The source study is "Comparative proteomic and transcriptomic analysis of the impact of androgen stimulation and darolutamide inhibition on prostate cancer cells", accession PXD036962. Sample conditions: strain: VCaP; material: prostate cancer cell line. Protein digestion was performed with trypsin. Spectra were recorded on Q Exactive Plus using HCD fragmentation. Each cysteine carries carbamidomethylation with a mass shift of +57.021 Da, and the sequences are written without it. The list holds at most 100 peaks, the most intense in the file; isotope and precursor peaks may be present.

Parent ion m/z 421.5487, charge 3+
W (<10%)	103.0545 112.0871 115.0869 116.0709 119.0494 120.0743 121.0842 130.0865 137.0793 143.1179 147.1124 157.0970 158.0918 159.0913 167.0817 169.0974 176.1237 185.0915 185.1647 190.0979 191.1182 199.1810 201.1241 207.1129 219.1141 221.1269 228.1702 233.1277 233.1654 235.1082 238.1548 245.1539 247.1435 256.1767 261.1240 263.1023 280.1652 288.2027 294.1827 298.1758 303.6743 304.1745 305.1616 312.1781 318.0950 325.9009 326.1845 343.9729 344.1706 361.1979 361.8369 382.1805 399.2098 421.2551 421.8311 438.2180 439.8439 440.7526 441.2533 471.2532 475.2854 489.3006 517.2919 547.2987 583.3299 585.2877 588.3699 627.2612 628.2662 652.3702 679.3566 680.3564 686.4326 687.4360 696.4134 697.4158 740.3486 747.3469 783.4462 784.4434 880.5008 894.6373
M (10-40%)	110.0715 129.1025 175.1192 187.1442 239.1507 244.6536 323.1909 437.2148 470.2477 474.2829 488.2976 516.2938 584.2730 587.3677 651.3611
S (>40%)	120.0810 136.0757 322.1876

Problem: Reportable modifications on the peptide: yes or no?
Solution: Modifications to report: none.

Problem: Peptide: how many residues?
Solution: 9 amino acid residues.

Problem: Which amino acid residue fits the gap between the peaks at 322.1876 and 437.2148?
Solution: The gap equals 115.0272 and corresponds to aspartate (D), which has a residue mass of 115.0269.

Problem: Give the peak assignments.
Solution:
ion	m/z
y1	175.1192
y2	322.1876
y3	437.2148
y3 2+	219.1141
y5	747.3469
b2	256.1767
b4	516.2938
b5	679.3566
y1-NH3	158.0918
y2-H2O	304.1745
y2-NH3	305.1616
b2-NH3	239.1507
b2-NH3 2+	120.0810
a4	488.2976
a5	651.3611
internal PY-CO	233.1277
internal FD-CO	235.1082
internal PY	261.1240
internal FD	263.1023
imm. R-NH3	112.0871
imm. Y	136.0757
imm. Y isotope	137.0793
y1 isotope	176.1237
y2 isotope	323.1909
y3 isotope	438.2180
a4 isotope	489.3006
a5 isotope	652.3702
b5 isotope	680.3564

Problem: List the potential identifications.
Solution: VRPYYFDFR 99%
Probable co-eluting peptide: FAYPSLLASHR (3+), giving y2 312.1781, y3 399.2098, y4 470.2477, y5 583.3299, y6 696.4134, y7 783.4462, y8 880.5008